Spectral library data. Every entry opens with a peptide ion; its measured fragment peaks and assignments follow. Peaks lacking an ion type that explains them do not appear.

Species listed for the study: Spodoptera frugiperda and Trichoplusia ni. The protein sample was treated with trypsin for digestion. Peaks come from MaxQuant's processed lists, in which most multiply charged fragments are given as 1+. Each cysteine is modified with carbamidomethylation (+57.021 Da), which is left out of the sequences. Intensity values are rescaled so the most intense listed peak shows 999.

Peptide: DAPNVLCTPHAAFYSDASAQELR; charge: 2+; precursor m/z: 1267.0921
212.10 138 internal-PN
288.20 37 y2
311.17 140 internal-PNV
398.17 35 b4
424.25 64 internal-PNVL
469.24 48 a5
497.24 172 b5
774.42 257 y7
889.42 42 y8
976.47 64 y9
1139.53 63 y10
1174.06 191 y21 2+
1286.61 54 y11
1357.64 320 y12
1428.66 130 y13
1662.79 999 y15
1763.82 69 y16
1923.88 134 y17
2533.18 671 p
Reliability: 99%

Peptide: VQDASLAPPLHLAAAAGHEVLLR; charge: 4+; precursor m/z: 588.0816
173.13 12 internal-SL-CO
187.07 11 internal-DA
201.12 22 internal-SL
211.11 33 b2-NH3
228.13 54 b2
256.09 14 internal-DAS-H2O
272.16 12 internal-ASL
274.10 34 internal-DAS
343.16 27 b3
500.36 13 y4
523.31 11 y15 3+
554.32 11 y11 2+
579.34 13 y17 3+
629.39 26 y5
823.47 12 y7
894.52 13 y8
1036.59 31 y10
1107.63 48 y11
1220.69 27 y12
1357.76 44 y13
1567.92 110 y15
1664.96 999 y16
1735.99 84 y17
Reliability: 99%

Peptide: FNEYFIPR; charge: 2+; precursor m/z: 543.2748
120.08 999 imm. F
136.08 140 imm. Y
175.12 149 y1
255.14 104 y2-NH3
262.12 441 b2
272.17 441 y2
385.25 102 y3
532.32 893 y4
695.39 848 y5
824.43 814 y6
938.47 585 y7
Reliability: 99%

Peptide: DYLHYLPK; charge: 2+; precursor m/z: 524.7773
129.10 293 y1-H2O
136.08 999 imm. Y
147.11 311 y1
226.15 136 y2-H2O
244.17 531 y2
251.10 669 a2
279.10 343 b2
329.19 110 y5 2+
385.73 230 y6 2+
414.22 301 internal-YLH
467.26 93 y7 2+
520.31 141 y4
529.24 236 b4
657.37 387 y5
770.46 448 y6
805.39 796 b6
Reliability: 99%

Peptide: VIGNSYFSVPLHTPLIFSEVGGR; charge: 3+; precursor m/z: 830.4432
120.08 29 imm. F
136.08 36 imm. Y
172.07 25 internal-GN
183.15 21 internal-PL-CO
185.17 366 a2
211.14 33 internal-PL
213.16 102 b2
239.12 19 internal-HT
259.10 31 internal-GNS
348.20 25 internal-PLH
388.23 24 y4
447.27 18 internal-VPLH
449.25 96 internal-PLHT
604.31 24 y6
751.38 150 y7
811.45 21 y15 2+
846.47 25 y16-NH3 2+
854.98 27 y16 2+
864.46 47 y8
1001.53 30 y18-NH3 2+
1074.59 999 y10
1130.58 30 y21-NH3 2+
1175.64 300 y11
1294.69 131 y12-H2O
1312.70 128 y12
1425.78 62 y13
1504.83 167 y14-H2O
1522.84 973 y14
1838.00 57 y17-H2O
1856.03 102 y17
2106.08 59 y19
2277.17 300 y21
Reliability: 99%